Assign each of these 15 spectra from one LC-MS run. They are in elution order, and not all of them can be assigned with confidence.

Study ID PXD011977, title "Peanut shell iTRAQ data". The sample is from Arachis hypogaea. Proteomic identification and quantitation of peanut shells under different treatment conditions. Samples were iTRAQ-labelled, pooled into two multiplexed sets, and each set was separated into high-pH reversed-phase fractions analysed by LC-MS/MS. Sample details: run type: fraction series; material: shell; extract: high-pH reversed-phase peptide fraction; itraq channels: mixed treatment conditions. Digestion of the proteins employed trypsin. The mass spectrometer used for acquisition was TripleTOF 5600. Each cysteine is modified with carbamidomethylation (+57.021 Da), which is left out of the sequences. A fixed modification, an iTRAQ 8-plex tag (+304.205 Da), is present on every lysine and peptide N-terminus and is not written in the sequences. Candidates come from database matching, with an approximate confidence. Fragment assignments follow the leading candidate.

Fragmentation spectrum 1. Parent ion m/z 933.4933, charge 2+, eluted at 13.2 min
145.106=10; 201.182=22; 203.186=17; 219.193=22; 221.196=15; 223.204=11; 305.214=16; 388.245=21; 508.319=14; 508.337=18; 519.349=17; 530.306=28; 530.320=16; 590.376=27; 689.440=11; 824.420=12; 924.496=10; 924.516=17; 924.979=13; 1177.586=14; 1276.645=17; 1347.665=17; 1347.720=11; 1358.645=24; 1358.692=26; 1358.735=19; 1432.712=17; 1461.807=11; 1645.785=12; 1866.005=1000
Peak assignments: 305.214 [tag ion], 508.337 [y2+], 519.349 [b2+], 590.376 [b3+], 689.440 [b4+], 924.516 [prec-H2O++], 924.979 [prec-NH3++], 1177.586 [y8+], 1276.645 [y9+], 1347.665 [y10+], 1358.692 [b10+], 1866.005 [prec+]
Possible identities:
  TLAVSANYPDGK with a sodium ion in place of a proton (+21.982 Da); the site is not settled: 40%
Observed mass: 1864.972 Da

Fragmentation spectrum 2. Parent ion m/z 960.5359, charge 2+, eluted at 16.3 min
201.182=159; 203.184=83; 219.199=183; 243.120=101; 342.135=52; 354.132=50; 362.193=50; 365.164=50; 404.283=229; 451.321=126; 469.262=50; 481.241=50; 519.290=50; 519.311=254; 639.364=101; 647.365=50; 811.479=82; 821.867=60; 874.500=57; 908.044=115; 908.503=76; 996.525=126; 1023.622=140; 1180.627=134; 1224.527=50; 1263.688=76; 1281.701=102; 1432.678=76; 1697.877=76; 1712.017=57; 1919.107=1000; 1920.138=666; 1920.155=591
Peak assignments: 404.283 [b1+], 451.321 [y1+], 519.311 [b2+], 647.365 [b3+], 811.479 [y5+], 996.525 [b6+], 1023.622 [y7+], 1180.627 [b8+], 1263.688 [b9-H2O+], 1281.701 [b9+]
Possible identities:
  VN[Deamidated]QSYVIATSTK: 98%
Elemental formula: C71[13C]14H142N20[15N]2O27 | Intensity explained: 26% | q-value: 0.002 | Observed mass: 1919.057 Da

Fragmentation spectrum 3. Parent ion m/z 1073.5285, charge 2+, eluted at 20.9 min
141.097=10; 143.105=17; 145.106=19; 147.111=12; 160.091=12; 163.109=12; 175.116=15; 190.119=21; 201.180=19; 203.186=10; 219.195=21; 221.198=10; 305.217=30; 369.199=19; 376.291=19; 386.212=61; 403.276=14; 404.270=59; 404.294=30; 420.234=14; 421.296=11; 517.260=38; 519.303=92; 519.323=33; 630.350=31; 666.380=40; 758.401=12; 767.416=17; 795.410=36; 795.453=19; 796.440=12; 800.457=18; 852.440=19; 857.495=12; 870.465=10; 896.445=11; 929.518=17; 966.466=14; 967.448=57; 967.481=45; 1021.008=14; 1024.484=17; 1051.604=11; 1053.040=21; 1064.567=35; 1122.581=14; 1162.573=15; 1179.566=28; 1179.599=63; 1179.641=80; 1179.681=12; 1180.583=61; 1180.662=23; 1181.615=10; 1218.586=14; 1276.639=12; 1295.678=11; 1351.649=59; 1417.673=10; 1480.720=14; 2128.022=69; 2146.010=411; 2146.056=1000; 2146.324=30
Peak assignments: 175.116 [y1+], 305.217 [tag ion], 369.199 [y3-NH3+], 376.291 [a1+], 386.212 [y3+], 404.270 [b1+], 517.260 [y4+], 519.303 [b2+], 630.350 [y5+], 666.380 [b3+], 767.416 [a4+], 795.410 [b4+], 800.457 [y7+], 852.440 [b5+], 857.495 [y8+], 967.481 [b6+], 1024.484 [b7+], 1064.567 [prec-H2O++], 1122.581 [y11+], 1162.573 [y12-NH3+], 1179.599 [y12+], 1180.583 [y12+ 13C], 1218.586 [b9+], 1351.649 [y14+], 1417.673 [b12+], 1480.720 [y15+], 2146.056 [prec+]
Possible identities:
  VDFEGN[Deamidated]GGHAGAVLMPNR: 98%
Elemental formula: C85[13C]7H144N27[15N]O29S | Intensity explained: 62% | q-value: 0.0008 | Observed mass: 2145.042 Da

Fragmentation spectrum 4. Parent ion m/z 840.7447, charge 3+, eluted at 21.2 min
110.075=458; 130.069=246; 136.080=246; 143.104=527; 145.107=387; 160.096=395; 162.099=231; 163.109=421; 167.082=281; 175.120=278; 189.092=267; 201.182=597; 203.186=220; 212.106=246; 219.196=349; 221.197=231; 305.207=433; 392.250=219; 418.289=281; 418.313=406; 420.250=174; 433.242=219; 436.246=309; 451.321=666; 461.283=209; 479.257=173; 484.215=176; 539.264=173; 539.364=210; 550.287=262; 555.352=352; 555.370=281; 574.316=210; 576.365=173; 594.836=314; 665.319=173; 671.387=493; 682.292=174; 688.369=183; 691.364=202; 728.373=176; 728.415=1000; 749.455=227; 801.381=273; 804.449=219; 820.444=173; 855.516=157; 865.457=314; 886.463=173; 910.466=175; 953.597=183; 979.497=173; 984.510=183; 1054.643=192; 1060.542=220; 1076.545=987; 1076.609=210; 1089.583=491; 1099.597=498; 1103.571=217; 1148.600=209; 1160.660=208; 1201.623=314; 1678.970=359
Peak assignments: 175.120 [y1+], 305.207 [tag ion], 418.289 [b1+], 433.242 [y8++], 436.246 [b5++], 550.287 [b7++], 555.352 [b2+], 574.316 [y5+], 671.387 [y6+], 728.415 [y7+], 865.457 [y8+], 910.466 [y17-NH3++], 979.497 [y9+], 1076.545 [y10+], 1099.597 [b7+]
Possible identities:
  LHQMGLDWSAPNHGPIQSAR isolated at M+1: 55%
  LHQMGLDWSAPN[Deamidated]HGPIQSAR: 25%
Observed mass: 2519.212 Da (M+1 peak)

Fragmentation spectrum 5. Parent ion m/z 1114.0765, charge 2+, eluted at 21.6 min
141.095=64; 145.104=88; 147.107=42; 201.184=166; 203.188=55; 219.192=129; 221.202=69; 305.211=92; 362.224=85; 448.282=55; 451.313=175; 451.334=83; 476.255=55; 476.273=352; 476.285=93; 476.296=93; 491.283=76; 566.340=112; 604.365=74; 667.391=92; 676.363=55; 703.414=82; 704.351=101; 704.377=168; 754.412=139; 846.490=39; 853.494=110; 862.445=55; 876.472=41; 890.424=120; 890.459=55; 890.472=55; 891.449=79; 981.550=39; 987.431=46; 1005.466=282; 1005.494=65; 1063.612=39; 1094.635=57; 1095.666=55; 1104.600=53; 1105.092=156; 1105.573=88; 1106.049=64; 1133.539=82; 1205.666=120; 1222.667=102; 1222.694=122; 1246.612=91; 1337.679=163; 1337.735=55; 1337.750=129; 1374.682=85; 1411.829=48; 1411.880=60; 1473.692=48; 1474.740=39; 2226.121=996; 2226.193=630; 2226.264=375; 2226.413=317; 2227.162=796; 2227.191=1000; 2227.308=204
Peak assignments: 305.211 [tag ion], 362.224 [b1+], 448.282 [a2+], 451.313 [y1+], 476.273 [b2+], 566.340 [y2+], 667.391 [y3+], 704.377 [b4+], 754.412 [y4+], 853.494 [y5+], 862.445 [a5+], 876.472 [y12++], 890.459 [b5+], 981.550 [y6+], 987.431 [b6-H2O+], 1005.466 [b6+], 1094.635 [y7+], 1105.092 [prec-H2O++], 1105.573 [prec-NH3++], 1133.539 [b7+], 1205.666 [y8-NH3+], 1222.694 [y8+], 1246.612 [b8+], 1337.735 [y9+], 1374.682 [b9+], 1473.692 [b10+], 2227.162 [prec+]
Possible identities:
  GNPMWN[Deamidated]QLQVSTDK: 99%
Elemental formula: C83[13C]14H155N25[15N]2O30S | Intensity explained: 38% | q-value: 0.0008 | Observed mass: 2226.138 Da

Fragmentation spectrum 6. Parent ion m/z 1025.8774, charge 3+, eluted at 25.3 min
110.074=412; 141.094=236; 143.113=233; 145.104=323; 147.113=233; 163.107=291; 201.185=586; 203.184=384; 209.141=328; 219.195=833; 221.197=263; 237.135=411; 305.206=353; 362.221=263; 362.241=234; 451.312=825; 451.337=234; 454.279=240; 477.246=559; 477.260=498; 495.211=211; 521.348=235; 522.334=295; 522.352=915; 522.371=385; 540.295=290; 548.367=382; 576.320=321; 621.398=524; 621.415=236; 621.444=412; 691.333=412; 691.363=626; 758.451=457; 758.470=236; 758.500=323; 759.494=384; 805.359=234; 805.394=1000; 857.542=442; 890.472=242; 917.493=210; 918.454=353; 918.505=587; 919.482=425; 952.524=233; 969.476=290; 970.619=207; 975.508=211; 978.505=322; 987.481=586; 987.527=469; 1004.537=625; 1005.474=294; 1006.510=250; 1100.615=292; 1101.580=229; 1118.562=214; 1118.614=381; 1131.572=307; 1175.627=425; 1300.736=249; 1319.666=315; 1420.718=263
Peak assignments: 110.074 [imm H], 305.206 [tag ion], 362.241 [b1+], 451.312 [y1+], 477.260 [b2+], 522.352 [y2+], 576.320 [b3+], 621.415 [y3+], 691.363 [b4+], 758.470 [y4+], 805.394 [b5+], 857.542 [y5+], 890.472 [a6+], 918.505 [b6+], 970.619 [y6+], 987.527 [b7-H2O+], 1005.474 [b7+], 1100.615 [b8-H2O+], 1101.580 [b8-NH3+], 1118.614 [b8+], 1175.627 [b9+], 1300.736 [y9+], 1319.666 [b11+], 1420.718 [b12+]
Possible identities:
  GDVN[Deamidated]NISIGSGTNIQDNTLVHVAK: 90%
  GDVNN[Deamidated]ISIGSGTNIQDNTLVHVAK: 5%
Elemental formula: C117[13C]14H219N37[15N]2O45 | Intensity explained: 42% | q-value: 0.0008 | Observed mass: 3074.610 Da

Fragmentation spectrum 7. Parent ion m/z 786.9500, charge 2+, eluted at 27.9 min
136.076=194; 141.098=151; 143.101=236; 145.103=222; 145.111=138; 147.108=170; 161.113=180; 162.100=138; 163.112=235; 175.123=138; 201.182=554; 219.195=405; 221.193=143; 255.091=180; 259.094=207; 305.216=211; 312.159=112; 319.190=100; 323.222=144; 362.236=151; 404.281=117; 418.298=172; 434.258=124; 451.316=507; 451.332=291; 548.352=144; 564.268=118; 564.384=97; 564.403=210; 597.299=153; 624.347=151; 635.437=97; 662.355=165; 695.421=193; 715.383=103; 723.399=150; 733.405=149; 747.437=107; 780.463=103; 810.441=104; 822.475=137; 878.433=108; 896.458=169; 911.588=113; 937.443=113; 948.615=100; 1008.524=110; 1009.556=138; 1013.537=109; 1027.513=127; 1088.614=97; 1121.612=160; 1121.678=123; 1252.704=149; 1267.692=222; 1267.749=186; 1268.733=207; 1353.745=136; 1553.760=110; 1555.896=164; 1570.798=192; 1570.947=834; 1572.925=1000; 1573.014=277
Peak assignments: 305.216 [tag ion], 362.236 [b1+], 451.316 [y1+], 564.403 [y2+], 624.347 [b3+], 635.437 [y3+], 723.399 [b4+], 822.475 [b5+], 948.615 [y6+], 1008.524 [b7+], 1121.612 [b8+]
Possible identities:
  GFDVVDAIK isolated at M+1: 90%
Elemental formula: C58[13C]14H118N16[15N]2O20 | Intensity explained: 16% | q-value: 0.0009 | Observed mass: 1571.885 Da (M+1 peak)

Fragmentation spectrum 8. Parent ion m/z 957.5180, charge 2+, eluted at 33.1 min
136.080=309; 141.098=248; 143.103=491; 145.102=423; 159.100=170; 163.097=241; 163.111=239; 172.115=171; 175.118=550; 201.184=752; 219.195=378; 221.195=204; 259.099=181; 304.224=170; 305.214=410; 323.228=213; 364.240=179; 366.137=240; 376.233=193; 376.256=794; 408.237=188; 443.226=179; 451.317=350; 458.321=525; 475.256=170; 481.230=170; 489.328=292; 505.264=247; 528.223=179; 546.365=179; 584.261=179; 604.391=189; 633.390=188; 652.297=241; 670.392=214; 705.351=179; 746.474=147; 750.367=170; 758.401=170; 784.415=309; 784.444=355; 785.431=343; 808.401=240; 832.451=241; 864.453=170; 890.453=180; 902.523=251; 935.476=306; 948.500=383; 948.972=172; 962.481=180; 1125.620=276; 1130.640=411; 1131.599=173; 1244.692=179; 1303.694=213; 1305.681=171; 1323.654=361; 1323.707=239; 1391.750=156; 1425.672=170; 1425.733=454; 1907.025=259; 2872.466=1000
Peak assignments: 175.118 [y1+], 305.214 [tag ion], 376.256 [b1+], 458.321 [y4+], 489.328 [b2+], 546.365 [b3+], 670.392 [y6+], 784.444 [y7+], 902.523 [b6+], 948.500 [prec-H2O++], 1125.620 [y10+], 1130.640 [b8+], 1244.692 [b9+], 1323.707 [b10-H2O+], 1425.733 [y13+]
Possible identities:
  AIGQDLLN[Deamidated]NPDLVAR: 99%
Elemental formula: C76[13C]7H140N23[15N]O27 | Intensity explained: 31% | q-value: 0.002 | Observed mass: 1913.021 Da

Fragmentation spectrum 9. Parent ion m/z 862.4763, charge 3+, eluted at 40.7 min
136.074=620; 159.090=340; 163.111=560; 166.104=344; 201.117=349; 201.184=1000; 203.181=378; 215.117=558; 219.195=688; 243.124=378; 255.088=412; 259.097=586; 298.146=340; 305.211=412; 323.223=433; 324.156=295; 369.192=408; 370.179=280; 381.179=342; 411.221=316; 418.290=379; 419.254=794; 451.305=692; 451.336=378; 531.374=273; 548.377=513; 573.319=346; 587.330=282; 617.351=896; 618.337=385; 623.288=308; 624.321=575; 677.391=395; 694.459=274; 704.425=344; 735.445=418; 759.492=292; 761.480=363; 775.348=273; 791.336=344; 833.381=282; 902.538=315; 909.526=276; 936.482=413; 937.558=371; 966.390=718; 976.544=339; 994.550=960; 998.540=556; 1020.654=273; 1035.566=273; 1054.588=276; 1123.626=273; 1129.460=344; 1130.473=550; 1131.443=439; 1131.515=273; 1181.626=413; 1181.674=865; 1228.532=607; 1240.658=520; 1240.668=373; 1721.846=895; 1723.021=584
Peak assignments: 136.074 [imm Y], 305.211 [tag ion], 418.290 [b1+], 451.305 [y1+], 531.374 [b2+], 694.459 [b3+], 735.445 [y4+], 909.526 [b5+], 937.558 [y6+], 976.544 [y7-H2O+], 994.550 [y7+], 1035.566 [b7-H2O+], 1181.626 [b9+]
Possible identities:
  LLYTNSGAGLLALGSN[Deamidated]GVQK: 85%
Elemental formula: C101[13C]14H193N29[15N]2O35 | Intensity explained: 20% | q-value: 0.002 | Observed mass: 2584.407 Da

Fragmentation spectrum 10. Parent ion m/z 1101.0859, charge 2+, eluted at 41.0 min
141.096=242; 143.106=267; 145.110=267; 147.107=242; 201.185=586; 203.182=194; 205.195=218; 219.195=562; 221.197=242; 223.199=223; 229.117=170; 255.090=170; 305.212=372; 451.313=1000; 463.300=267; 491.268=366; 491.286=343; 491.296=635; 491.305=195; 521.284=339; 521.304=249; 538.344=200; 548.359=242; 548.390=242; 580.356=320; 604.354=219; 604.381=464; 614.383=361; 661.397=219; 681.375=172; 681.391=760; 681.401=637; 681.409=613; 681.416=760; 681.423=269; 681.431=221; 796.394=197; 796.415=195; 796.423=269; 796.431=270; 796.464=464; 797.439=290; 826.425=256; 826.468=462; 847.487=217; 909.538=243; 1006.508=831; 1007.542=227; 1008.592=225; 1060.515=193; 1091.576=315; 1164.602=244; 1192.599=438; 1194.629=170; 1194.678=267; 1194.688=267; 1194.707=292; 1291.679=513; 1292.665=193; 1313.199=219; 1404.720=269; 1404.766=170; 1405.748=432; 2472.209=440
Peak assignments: 305.212 [tag ion], 451.313 [y1+], 463.300 [a1+], 491.296 [b1+], 580.356 [y2+], 604.381 [b2+], 661.397 [b3+], 681.409 [y3+], 796.431 [y4+], 797.439 [y4+ 13C], 909.538 [y5+], 1006.508 [b6+], 1008.592 [y6+], 1091.576 [prec-H2O++], 1164.602 [a7+], 1192.599 [b7+], 1194.678 [y7+], 1291.679 [b8+], 1292.665 [y8-NH3+], 1404.766 [b9+], 1405.748 [b9+ 13C]
Possible identities:
  WIGTEDWVLN[Deamidated]TEK isolated at M+1: 90%
Elemental formula: C87[13C]14H154N22[15N]2O30 | Intensity explained: 39% | Observed mass: 2200.157 Da (M+1 peak)

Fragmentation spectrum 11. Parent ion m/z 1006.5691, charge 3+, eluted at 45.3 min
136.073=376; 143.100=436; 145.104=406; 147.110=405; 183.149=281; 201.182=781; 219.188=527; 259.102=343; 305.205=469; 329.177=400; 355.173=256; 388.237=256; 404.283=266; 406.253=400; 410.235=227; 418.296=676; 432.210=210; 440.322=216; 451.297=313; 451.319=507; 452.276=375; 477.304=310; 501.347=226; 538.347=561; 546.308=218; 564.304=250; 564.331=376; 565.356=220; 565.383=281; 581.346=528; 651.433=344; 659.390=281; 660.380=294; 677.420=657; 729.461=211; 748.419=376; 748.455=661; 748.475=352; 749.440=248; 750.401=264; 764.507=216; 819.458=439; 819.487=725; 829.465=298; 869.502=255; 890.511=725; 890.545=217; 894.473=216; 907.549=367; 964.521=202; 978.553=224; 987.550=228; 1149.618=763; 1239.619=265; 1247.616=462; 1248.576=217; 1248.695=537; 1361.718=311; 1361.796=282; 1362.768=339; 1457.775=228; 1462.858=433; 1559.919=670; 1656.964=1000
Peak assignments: 329.177 [int(LSQ)], 406.253 [b1+], 451.319 [y1+], 477.304 [b2+], 538.347 [y2+], 546.308 [b3-H2O+], 564.331 [b3+], 651.433 [y3+], 659.390 [b4-H2O+], 677.420 [b4+], 748.455 [b5+], 764.507 [y4+], 819.487 [b6+], 890.511 [b7+], 987.550 [b8-H2O+], 1149.618 [b10+], 1248.695 [b11+], 1361.796 [b12+], 1462.858 [y11+], 1559.919 [y12+], 1656.964 [y13+]
Possible identities:
  TASLAAAN[Deamidated]SGVLPPPTATLSQLISK: 90%
Elemental formula: C120[13C]14H229N33[15N]2O42 | Intensity explained: 42% | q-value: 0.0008 | Observed mass: 3016.685 Da

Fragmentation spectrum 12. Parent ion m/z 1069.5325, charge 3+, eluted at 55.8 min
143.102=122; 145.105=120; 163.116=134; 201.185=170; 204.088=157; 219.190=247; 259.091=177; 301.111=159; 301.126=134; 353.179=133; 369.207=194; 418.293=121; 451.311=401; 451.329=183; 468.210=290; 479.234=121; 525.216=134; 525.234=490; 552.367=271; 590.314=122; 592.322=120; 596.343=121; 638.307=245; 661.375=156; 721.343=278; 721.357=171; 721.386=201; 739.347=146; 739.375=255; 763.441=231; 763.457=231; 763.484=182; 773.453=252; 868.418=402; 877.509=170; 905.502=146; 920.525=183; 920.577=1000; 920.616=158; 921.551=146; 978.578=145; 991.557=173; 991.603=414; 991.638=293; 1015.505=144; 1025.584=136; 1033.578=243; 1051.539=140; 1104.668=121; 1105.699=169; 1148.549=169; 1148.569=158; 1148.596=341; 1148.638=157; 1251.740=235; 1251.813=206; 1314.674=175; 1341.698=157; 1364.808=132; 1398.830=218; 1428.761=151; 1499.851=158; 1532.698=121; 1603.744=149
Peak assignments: 418.293 [b1+], 451.311 [y1+], 661.375 [b4+], 763.457 [y4+], 877.509 [y5+], 905.502 [b6+], 978.578 [y6+], 1033.578 [b7+], 1148.596 [b8+], 1314.674 [b10-H2O+], 1341.698 [y9+], 1532.698 [b12-H2O+], 1603.744 [b13-H2O+]
Possible identities:
  LGN[Deamidated]ALMQDPSMSAMLESFTNPTNK: 85%
Elemental formula: C123[13C]14H224N34[15N]2O45S3 | Intensity explained: 19% | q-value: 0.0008 | Observed mass: 3205.576 Da

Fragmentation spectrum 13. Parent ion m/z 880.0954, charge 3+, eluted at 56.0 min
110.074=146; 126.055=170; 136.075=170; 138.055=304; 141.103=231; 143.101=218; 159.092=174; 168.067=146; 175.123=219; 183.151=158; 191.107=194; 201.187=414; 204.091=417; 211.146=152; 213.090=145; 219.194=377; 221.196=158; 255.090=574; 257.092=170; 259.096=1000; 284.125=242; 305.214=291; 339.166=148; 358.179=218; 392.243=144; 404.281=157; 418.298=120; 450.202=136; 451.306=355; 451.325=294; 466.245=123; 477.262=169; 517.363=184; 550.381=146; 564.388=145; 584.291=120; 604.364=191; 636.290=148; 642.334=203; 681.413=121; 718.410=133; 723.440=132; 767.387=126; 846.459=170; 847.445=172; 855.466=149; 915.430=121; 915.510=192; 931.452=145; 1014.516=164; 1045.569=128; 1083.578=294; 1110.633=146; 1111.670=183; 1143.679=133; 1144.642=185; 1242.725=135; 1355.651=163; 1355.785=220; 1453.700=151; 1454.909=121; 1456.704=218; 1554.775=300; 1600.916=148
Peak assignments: 136.075 [imm Y], 305.214 [tag ion], 392.243 [b1+], 451.306 [y1+], 550.381 [y2+], 642.334 [b3+], 681.413 [y3+], 915.430 [b6+], 1014.516 [b7+]
Possible identities:
  SYSAN[Deamidated]SVSFFSDFAAAMVK: 85%
Elemental formula: C106[13C]14H180N26[15N]2O36S | Intensity explained: 13% | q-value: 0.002 | Observed mass: 2637.264 Da

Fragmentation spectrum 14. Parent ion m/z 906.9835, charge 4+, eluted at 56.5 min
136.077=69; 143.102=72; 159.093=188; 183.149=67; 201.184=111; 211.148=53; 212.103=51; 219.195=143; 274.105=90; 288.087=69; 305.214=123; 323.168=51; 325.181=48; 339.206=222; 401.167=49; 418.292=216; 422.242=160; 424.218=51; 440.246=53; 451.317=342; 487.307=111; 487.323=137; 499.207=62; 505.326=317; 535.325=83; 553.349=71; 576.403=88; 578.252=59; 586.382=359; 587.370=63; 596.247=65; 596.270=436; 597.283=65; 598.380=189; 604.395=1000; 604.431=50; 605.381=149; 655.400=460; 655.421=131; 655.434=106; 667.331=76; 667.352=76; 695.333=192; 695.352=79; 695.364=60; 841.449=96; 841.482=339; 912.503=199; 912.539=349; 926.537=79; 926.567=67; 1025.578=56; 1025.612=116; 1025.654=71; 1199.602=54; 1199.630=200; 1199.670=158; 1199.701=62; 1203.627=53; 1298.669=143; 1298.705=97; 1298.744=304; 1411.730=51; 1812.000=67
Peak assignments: 136.077 [imm Y], 159.093 [imm W], 274.105 [int(TGD)], 288.087 [int(N[Deamidated]GD)], 305.214 [tag ion], 323.168 [int(PPQ)], 339.206 [int(PLQ)], 401.167 [int(LN[Deamidated]GD)], 418.292 [b1+], 422.242 [int(VPPQ)], 424.218 [int(PPQT)], 440.246 [int(PLQT)], 451.317 [y1+], 487.323 [b2-H2O+], 499.207 [int(PQTGD)], 505.326 [b2+], 576.403 [a3+], 586.382 [b3-H2O+], 596.270 [int(PPQTGD)], 597.283 [int(PPQTGD) 13C], 598.380 [y2+], 604.395 [b3+], 655.400 [y3+], 841.482 [y4+], 912.539 [y5+], 926.567 [b6+], 1025.612 [y6+], 1199.670 [b9+], 1298.744 [b10+], 1411.730 [y10+]
Possible identities:
  ISVPPQTGDVPLQTLYSLN[Deamidated]GDVIAWGFK: 80%
  ISVPPQTGDVPLQTLYSLNGDVIAWGFK isolated at M+1: 10%
Observed mass: 3623.905 Da

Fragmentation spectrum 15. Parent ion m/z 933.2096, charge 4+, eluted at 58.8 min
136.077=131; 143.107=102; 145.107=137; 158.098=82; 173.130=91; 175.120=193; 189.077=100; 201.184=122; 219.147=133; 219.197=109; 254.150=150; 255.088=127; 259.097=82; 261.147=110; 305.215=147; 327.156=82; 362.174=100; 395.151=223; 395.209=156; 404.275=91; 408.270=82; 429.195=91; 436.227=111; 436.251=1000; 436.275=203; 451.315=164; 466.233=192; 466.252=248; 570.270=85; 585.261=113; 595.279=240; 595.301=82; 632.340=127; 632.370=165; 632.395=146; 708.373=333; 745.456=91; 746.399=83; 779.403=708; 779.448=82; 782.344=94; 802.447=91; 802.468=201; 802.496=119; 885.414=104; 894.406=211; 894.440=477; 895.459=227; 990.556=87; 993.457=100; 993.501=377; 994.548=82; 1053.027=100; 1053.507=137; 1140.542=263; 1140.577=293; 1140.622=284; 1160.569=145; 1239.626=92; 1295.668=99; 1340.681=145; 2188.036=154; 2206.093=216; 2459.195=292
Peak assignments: 136.077 [imm Y], 158.098 [y1-NH3+], 175.120 [y1+], 305.215 [tag ion], 362.174 [int(FVD)], 395.209 [y3+], 408.270 [a1+], 429.195 [int(DAIE)], 436.251 [b1+], 466.233 [y4+], 595.279 [y5+], 632.370 [b3+], 708.373 [y6+], 745.456 [b4+], 779.403 [y7+], 802.468 [b5+], 894.440 [y8+], 895.459 [y8+ 13C], 990.556 [b7+], 993.501 [y9+], 1053.027 [b17++], 1140.577 [y10+], 1295.668 [b22++], 1340.681 [y12+], 2188.036 [b18-H2O+], 2206.093 [b18+], 2459.195 [b21-H2O+]
Possible identities:
  MPVLGMGTSVEN[Deamidated]RPSNETLASIFVDAIEAGYR: 50%
  MPVLGMGTSVENRPSN[Deamidated]ETLASIFVDAIEAGYR: 40%
Observed mass: 3728.809 Da